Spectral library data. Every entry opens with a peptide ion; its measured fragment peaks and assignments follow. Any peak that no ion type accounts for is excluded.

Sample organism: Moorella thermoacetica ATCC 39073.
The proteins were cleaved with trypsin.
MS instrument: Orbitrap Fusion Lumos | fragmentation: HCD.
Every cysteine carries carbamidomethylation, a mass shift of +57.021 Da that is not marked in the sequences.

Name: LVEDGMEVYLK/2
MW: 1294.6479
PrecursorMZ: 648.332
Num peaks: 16
129.103 12 y1-H2O
130.087 9 y1-NH3
136.076 18 imm. Y
147.113 14 y1
185.165 100 a2
213.160 32 b2
260.196 10 y2
423.261 27 y3
522.332 14 y4
639.823 9 p-NH3++
651.373 10 y5
839.433 18 y7
954.461 39 y8
1065.498 23 y9-H2O
1083.503 68 y9
1182.568 13 y10
Reliability: very high

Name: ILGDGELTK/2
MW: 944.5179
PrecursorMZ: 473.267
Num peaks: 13
129.103 32 y1-H2O
130.086 9 y1-NH3
147.113 14 y1
199.181 69 a2
215.139 8 int(LT)
227.176 14 b2
248.161 16 y2
361.244 9 y3
456.248 9 b5
547.309 19 y5
662.337 17 y6
719.358 100 y7
832.438 38 y8
Reliability: very high

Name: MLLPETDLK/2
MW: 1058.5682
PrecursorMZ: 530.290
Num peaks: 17
129.103 7 y1-H2O
147.113 7 y1
217.137 77 a2
227.103 6 int(PE)
245.132 53 b2
260.197 12 y2
351.687 13 y6++
358.216 6 b3
408.230 4 y7++
443.177 20 int(PETD)
476.273 10 y4
556.263 13 int(PETDL)
605.314 5 y5
684.357 5 y6-H2O
702.368 100 y6
815.452 36 y7
928.540 10 y8
Reliability: very high

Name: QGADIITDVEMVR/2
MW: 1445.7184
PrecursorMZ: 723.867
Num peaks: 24
158.094 7 a2
168.078 8 b2-H2O
175.119 26 y1
186.088 13 b2
239.116 9 b3-H2O
240.100 9 b3-NH3
257.124 11 b3
354.141 29 b4-H2O
355.124 45 b4-NH3
372.153 16 b4
405.228 11 y3
467.231 10 b5-H2O
468.210 14 b5-NH3
534.279 8 y4
633.340 44 y5
714.866 35 p-H2O++
715.365 35 p-NH3++
748.369 26 y6
849.413 100 y7
962.500 97 y8
1075.591 29 y9
1190.609 23 y10
1261.663 12 y11
1318.674 9 y12
Reliability: very high

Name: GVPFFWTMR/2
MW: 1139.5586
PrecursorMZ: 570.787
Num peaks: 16
120.081 12 imm. F
129.103 23 a2
157.097 4 b2
159.092 4 imm. W
175.119 9 y1
217.134 50 int(PF-CO)
245.129 32 int(PF)
306.160 5 y2
334.155 4 int(FW)
392.196 7 int(PFF)
407.207 10 y3
492.742 39 y7++
593.287 37 y4
740.355 100 y5
887.424 59 y6
984.476 42 y7
Reliability: very high